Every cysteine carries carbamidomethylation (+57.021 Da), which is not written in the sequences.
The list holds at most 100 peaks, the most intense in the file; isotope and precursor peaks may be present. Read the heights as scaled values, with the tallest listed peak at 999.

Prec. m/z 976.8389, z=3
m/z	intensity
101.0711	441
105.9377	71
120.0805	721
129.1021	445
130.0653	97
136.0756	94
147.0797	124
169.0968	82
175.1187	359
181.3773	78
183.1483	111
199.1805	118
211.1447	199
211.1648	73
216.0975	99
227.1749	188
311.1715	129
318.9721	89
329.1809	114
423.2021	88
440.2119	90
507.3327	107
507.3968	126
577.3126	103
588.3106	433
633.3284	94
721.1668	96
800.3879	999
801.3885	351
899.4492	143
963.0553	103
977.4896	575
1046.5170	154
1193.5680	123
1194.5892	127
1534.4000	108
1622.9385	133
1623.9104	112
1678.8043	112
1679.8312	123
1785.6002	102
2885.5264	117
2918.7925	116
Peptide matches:
- LSQYLDSSQVKPLFQFFVPDALNDR selected as M+1	probable
Mods: none
Formula: C135H203N33O40
Matched intensity: 54%
Source protein: Stalled ribosome sensor GCN1 (GCN1, Q92616)
Location: 1244-1268
Measured neutral mass: 2927.495 Da (M+1 peak)
Stretches of unproven order: L1-Q3, Y4-F16, P19-D20, A21-D24
Peaks accounted for:
| m/z | ion |
|---|---|
| 101.0711 | imm. Q |
| 120.0805 | imm. F |
| 136.0756 | imm. Y |
| 175.1187 | y1+ |
| 183.1483 | PL-CO internal |
| 211.1447 | PL internal |
| 216.0975 | SQ internal |
| 311.1715 | b3-H2O+ |
| 329.1809 | b3+ |
| 423.2021 | FQF internal |
| 588.3106 | y5+ |
| 800.3879 | y7+ |
| 801.3885 | y7+ 13C |
| 899.4492 | y8+ |
| 1046.5170 | y9+ |

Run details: Species: Homo sapiens. The peptides come from proteins digested with trypsin. Precursors were fragmented using HCD.